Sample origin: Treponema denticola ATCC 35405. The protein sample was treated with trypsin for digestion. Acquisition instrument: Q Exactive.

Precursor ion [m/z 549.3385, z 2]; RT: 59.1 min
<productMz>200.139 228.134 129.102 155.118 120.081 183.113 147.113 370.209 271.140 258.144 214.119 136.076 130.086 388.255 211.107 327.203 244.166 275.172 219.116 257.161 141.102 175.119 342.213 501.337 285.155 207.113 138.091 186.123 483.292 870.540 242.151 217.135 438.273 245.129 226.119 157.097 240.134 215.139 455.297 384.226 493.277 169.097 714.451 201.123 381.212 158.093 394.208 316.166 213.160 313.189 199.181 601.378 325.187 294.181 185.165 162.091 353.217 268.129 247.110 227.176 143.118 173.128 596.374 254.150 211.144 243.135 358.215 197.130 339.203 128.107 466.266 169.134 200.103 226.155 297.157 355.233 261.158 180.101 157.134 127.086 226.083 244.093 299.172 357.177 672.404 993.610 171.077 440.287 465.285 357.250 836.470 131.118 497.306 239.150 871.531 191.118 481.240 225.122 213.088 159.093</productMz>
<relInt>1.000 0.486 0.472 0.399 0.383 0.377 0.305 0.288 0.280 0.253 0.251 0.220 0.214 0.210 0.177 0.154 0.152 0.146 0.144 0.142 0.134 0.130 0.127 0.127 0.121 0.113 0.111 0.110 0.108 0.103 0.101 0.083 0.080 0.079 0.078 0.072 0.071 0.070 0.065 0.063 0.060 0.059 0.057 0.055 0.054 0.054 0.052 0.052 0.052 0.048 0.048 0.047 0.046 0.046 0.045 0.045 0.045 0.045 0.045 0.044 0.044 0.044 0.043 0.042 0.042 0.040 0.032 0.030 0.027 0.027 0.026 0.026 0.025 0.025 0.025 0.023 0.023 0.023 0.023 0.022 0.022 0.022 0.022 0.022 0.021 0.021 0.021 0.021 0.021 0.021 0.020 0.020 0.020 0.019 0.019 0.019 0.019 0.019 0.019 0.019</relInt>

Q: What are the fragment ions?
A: 147.113 [y1 +K], 275.172 [y2 +Q], 388.255 [y3 +I], 501.337 [y4 +I], 714.451 [y6 +NV], 870.540 [y8 +GV], 228.134 [b2 +NL], 285.155 [b3 +G], 384.226 [b4 +V], 129.102 [y1-H2O], 130.086 [y1-NH3], 258.144 [y2-NH3], 211.107 [b2-NH3], 268.129 [b3-NH3], 481.240 [b5-NH3], 200.139 [a2], 257.161 [a3], 271.140 [int. GVN], 313.189 [int. VNV], 327.203 [int. NVI], 355.233 [int. IIQ], 370.209 [int. GVNV], 440.287 [int. NVII]

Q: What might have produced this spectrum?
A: NLGVNVIIQK - 99%